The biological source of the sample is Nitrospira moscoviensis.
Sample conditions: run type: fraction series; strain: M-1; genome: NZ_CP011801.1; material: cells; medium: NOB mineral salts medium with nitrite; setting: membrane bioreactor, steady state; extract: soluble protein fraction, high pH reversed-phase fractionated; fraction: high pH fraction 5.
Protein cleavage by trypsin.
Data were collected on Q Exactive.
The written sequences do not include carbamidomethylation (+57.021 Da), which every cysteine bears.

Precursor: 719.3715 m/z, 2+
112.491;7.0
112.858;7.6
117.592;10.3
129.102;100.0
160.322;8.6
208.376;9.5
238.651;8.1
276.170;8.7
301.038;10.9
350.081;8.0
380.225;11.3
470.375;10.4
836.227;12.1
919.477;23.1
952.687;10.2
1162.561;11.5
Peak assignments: 129.10: y1-H2O; 276.17: b2; 919.48: y8; 1162.56: y11
Top candidate: FKGADPTLTTQMK 0.60